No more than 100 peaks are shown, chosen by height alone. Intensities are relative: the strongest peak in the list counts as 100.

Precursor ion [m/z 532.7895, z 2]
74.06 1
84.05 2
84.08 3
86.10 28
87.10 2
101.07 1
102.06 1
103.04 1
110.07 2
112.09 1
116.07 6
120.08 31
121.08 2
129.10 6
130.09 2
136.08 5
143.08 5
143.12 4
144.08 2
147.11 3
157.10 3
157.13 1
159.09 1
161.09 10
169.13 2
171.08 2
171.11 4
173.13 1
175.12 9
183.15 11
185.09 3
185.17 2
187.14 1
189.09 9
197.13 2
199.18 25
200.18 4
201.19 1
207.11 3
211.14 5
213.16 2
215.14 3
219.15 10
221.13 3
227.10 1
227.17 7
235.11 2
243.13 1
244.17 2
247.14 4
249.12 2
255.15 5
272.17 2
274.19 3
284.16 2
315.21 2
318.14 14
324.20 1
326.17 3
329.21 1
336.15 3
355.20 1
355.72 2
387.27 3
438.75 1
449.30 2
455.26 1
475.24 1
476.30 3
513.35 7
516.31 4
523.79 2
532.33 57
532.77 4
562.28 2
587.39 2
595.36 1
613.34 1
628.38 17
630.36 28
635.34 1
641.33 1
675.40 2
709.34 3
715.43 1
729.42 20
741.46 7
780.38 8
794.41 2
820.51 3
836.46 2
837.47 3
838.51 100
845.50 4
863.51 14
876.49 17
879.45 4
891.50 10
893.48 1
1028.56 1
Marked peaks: 175.12 (y1 +R); 274.19 (y2 +V); 387.27 (y3 +L); 516.31 (y4 +E); 630.36 (y5 +N); 729.42 (y6 +V); 876.49 (y7 +F); 438.75 (y7++); 189.09 (b2 +ST); 336.15 (b3 +F); 171.08 (b2-H2O); 318.14 (b3-H2O); 161.09 (a2); 523.79 (prec-H2O++); 74.06 (T immonium); 84.05 (E-H2O immonium); 86.10 (L/I immonium); 102.06 (E immonium); 112.09 (R-NH3 immonium); 120.08 (F immonium); 87.10 (L/I immonium M+1); 121.08 (F immonium M+1)
Shortlist:
  STFVNELVR	confident, 99%
Modifications: none; Molecular formula: C47H77N13O15; Theoretical neutral mass: 1063.5662 Da; Matched intensity: 31%; Backbone bonds with an ion: 7 of 8; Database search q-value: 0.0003; Measured neutral mass: 1063.564 Da

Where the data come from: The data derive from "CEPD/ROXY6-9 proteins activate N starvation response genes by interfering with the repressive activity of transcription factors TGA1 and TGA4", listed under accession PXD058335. The sample is from Arabidopsis thaliana. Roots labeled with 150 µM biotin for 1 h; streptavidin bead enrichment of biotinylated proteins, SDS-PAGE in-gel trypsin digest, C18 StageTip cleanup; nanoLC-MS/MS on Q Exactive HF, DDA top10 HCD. The sample: strain: Col-0; material: root; treatment: biotin 150 µM, 1 h; extract: streptavidin pull-down of biotinylated proteins. The enzyme used for digestion was trypsin. Run on Q Exactive HF. Where isotope peaks gave a fragment's charge, it was converted to its singly charged m/z.